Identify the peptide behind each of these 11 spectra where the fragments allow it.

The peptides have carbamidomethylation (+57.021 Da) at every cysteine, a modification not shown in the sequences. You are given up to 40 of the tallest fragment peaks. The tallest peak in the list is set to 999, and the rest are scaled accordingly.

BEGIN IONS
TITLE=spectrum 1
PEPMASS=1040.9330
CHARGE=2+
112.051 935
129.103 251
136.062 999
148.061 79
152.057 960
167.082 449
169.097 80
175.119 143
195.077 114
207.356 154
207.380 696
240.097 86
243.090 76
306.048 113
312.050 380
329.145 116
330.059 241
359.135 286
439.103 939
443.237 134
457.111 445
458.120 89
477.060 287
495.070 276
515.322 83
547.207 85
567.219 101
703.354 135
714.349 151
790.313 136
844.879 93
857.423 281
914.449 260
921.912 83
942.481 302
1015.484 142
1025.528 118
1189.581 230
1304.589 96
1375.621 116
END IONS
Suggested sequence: AS(+79.97)PGPSEADSSTGPGPYGPNR (95%)
Precursor neutral mass: 2079.851 Da
Labelled peaks: y1 (175.119); y4 (443.237); y6 (703.354); y17++ (844.879); y8 (857.423); y9 (914.449); y19++ (921.912); y10 (1015.484); y13 (1304.589); y14 (1375.621)

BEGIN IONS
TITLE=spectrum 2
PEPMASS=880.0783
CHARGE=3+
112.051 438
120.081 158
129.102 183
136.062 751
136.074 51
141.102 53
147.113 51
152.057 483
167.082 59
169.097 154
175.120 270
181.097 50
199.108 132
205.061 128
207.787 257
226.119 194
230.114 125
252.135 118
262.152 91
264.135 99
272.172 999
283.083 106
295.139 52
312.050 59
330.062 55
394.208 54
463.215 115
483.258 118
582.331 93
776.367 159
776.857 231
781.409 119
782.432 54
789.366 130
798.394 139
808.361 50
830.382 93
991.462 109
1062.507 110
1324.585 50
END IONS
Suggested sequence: no reliable match
Precursor neutral mass: 2637.213 Da

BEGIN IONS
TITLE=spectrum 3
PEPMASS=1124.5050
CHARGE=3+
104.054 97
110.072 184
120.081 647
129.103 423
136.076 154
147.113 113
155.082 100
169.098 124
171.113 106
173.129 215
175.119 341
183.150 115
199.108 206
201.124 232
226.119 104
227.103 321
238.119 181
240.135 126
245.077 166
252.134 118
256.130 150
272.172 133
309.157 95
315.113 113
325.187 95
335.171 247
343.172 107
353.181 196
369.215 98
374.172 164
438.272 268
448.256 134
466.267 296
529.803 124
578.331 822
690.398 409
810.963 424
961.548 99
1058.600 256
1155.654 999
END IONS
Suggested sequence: NMS(+79.97)DTEDDMKMPEFPPGTLPPTGLPGTFLR (40%); NMSDT(+79.97)EDDMKMPEFPPGTLPPTGLPGTFLR (20%)
These differ only in where the modification sits.
Precursor neutral mass: 3370.493 Da
Labelled peaks for the leading candidate: immonium M (104.054); immonium F (120.081); internal PG (155.082); internal GL (171.113); y1 (175.119); internal PT (199.108); internal PE (227.103); internal PGT-H2O (238.119); internal ED (245.077); internal PPG (252.134); internal PGT (256.130); b3-H3PO4 (315.113); internal GLPG (325.187); internal PPGT (353.181); internal PGTL (369.215); internal PEF (374.172); internal PPGTL (466.267); y10++ (529.803); y11++ (578.331); y6 (690.398); y16++ (810.963); y9 (961.548); y10 (1058.600); y11 (1155.654)

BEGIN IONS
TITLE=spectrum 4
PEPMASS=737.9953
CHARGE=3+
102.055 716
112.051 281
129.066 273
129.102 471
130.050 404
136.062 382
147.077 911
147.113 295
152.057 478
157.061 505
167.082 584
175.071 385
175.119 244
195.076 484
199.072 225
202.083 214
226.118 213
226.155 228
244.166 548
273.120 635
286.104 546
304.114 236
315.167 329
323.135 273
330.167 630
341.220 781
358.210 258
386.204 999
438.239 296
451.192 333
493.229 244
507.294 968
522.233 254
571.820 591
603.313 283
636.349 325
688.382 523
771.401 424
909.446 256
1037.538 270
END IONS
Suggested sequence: ISNAIPSPQQAS(+79.97)S(+79.97)PAGSQSPK (55%); ISNAIPS(+79.97)PQQASS(+79.97)PAGSQSPK (20%); ISNAIPS(+79.97)PQQAS(+79.97)SPAGSQSPK (15%)
These differ only in where the modification sits.
Precursor neutral mass: 2210.964 Da
Labelled peaks for the leading candidate: y1-H2O (129.102); y1 (147.113); y2-H2O (226.155); y2 (244.166); b3 (315.167); a4 (358.210); b4 (386.204); y6 (603.313); y8 (771.401)

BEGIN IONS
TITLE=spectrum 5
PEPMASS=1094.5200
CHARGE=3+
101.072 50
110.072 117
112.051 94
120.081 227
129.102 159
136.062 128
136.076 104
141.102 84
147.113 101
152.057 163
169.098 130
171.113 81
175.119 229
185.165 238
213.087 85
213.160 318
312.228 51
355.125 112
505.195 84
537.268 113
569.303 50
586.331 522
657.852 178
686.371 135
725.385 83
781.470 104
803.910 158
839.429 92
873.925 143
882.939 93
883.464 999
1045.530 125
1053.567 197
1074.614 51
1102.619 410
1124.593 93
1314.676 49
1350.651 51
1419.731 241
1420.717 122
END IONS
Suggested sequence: VIVANQRPSHPDYEASPS(+79.97)EAGLPAEPVNTR (65%); VIVANQRPSHPDYEAS(+79.97)PSEAGLPAEPVNTR (25%)
These differ only in where the modification sits.
Precursor neutral mass: 3280.538 Da
Labelled peaks for the leading candidate: immonium Q (101.072); immonium H (110.072); immonium Y (136.076); internal PA-CO (141.102); internal PA (169.098); internal VA (171.113); y1 (175.119); a2 (185.165); internal PD (213.087); b2 (213.160); b3 (312.228); internal PDYE (505.195); y5-NH3 (569.303); y5 (586.331); b12++ (657.852); b7 (781.470); b14++ (803.910); b15++ (839.429); b16-H2O++ (873.925); b16++ (882.939); y8 (883.464); y10 (1053.567); a10 (1074.614); b10 (1102.619); y11 (1124.593); b12 (1314.676); y14-H3PO4 (1419.731)

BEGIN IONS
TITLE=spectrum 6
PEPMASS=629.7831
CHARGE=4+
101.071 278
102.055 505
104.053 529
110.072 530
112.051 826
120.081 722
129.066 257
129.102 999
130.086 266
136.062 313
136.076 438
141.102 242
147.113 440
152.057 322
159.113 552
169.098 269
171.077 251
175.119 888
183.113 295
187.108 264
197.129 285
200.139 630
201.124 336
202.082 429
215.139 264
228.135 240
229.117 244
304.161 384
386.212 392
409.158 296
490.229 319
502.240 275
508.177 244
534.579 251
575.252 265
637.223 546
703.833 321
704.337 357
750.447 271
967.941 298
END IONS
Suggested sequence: VSNLAGESEYRPMT(+79.97)PAKDGEER (25%); VSNLAGES(+79.97)EYRPMTPAKDGEER (20%); VSNLAGESEY(+79.97)RPMTPAKDGEER (10%)
These differ only in where the modification sits.
Precursor neutral mass: 2515.103 Da
Labelled peaks for the leading candidate: immonium E (102.055); immonium M (104.053); immonium Y (136.076); a2 (159.113); b2-H2O (169.098); y1 (175.119); b2 (187.108); y2 (304.161); y4 (490.229)

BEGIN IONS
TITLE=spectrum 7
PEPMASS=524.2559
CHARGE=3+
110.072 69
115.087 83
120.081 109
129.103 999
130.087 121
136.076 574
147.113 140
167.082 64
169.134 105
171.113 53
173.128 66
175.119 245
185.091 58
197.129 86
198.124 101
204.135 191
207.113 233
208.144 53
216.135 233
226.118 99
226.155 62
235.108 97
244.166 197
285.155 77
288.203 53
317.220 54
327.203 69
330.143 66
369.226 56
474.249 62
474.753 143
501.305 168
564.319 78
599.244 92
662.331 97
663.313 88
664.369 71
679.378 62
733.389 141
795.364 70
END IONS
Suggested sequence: YAADKNIPVSST(+79.97)PK (70%); YAADKNIPVS(+79.97)STPK (15%); YAADKNIPVSS(+79.97)TPK (10%)
These differ only in where the modification sits.
Precursor neutral mass: 1569.746 Da
Labelled peaks for the leading candidate: y1-H2O (129.103); y1-NH3 (130.087); immonium Y (136.076); y1 (147.113); a2 (207.113); y2-H2O (226.155); b2 (235.108); y2 (244.166); y3-H3PO4 (327.203); y5 (599.244); b6 (663.313); y7 (795.364)

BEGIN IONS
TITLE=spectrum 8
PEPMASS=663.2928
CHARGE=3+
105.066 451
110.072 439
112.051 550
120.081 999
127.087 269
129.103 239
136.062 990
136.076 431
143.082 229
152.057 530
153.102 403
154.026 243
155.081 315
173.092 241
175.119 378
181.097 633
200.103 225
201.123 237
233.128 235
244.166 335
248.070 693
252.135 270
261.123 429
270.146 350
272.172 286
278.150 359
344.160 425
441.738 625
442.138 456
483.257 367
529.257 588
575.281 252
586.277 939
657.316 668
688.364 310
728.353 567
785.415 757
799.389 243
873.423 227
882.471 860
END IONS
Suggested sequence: SCLTSSSIT(+79.97)ATAAAGPCPR (25%); SCLTSSSITAT(+79.97)AAAGPCPR (15%); SCLTS(+79.97)SSITATAAAGPCPR (15%); SCLTSSS(+79.97)ITATAAAGPCPR (10%)
These differ only in where the modification sits.
Precursor neutral mass: 1986.857 Da
Labelled peaks for the leading candidate: y1 (175.119); internal AAG (200.103); b2 (248.070); y2 (272.172); y4 (529.257); y5 (586.277); y6 (657.316); y7 (728.353); y8 (799.389)

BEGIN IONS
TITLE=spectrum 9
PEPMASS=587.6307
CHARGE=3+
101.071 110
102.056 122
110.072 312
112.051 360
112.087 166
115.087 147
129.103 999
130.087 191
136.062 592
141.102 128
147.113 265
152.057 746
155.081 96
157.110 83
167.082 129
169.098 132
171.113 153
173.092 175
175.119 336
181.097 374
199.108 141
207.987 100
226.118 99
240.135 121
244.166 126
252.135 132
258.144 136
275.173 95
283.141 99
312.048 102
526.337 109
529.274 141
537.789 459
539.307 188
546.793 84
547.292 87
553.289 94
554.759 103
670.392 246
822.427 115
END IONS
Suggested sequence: RS(+79.97)AGGKPTNAAPAGGIQK (55%); RSAGGKPT(+79.97)NAAPAGGIQK (5%)
These differ only in where the modification sits.
Precursor neutral mass: 1759.870 Da
Labelled peaks for the leading candidate: immonium Q (101.071); immonium R-NH3 (112.087); y1-H2O (129.103); y1-NH3 (130.087); y1 (147.113); y2-NH3 (258.144); y2 (275.173); b6-H3PO4 (539.307); y7 (670.392)

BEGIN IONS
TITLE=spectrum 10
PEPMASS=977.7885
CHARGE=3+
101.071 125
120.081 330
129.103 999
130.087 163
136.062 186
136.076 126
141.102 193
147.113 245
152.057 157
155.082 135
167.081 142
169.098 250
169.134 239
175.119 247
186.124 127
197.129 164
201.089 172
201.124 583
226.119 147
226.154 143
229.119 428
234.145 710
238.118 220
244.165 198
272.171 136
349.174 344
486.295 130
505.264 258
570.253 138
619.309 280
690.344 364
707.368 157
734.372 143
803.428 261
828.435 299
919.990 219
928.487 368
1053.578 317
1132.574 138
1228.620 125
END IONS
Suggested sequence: SSSAS(+79.97)PAPVAAGDSYFTTTPKPGGTGVGQR (30%); S(+79.97)SSASPAPVAAGDSYFTTTPKPGGTGVGQR (15%); SSS(+79.97)ASPAPVAAGDSYFTTTPKPGGTGVGQR (5%); SS(+79.97)SASPAPVAAGDSYFTTTPKPGGTGVGQR (5%)
These differ only in where the modification sits.
Precursor neutral mass: 2930.344 Da
Labelled peaks for the leading candidate: immonium Q (101.071); immonium F (120.081); immonium Y (136.076); y1 (175.119); b7-H3PO4 (570.253); y9 (828.435); y11 (1053.578); y23++ (1132.574)

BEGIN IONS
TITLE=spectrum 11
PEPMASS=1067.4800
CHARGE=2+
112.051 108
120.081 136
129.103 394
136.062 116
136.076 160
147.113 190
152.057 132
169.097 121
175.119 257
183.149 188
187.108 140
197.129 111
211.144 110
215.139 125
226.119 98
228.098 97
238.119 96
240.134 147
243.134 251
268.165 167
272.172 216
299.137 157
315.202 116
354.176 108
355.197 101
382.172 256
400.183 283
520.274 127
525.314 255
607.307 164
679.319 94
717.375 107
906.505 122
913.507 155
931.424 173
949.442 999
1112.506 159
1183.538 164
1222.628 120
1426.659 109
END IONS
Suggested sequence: TGSAT(+79.97)PLGSVAYPGGMSGGTGTK (60%); TGS(+79.97)ATPLGSVAYPGGMSGGTGTK (20%); T(+79.97)GSATPLGSVAYPGGMSGGTGTK (10%)
These differ only in where the modification sits.
Precursor neutral mass: 2132.945 Da
Labelled peaks for the leading candidate: y1-H2O (129.103); immonium Y (136.076); y1 (147.113); b3-H2O (228.098); internal PLG (268.165); b4-H2O (299.137); internal PLGS (355.197); b5-H3PO4 (400.183); y6 (520.274); y7 (607.307); y11-H2O (931.424); y11 (949.442); y12 (1112.506); y13 (1183.538); y16 (1426.659)

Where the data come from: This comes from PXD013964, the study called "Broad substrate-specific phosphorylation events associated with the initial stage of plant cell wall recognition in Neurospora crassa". The analysed material came from Neurospora crassa. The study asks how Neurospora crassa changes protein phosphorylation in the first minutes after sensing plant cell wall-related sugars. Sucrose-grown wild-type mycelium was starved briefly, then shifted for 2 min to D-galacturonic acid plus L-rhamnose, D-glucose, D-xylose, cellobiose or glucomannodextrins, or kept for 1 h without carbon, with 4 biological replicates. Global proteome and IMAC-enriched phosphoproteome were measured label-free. The digestion used trypsin. The spectra were recorded on Q Exactive.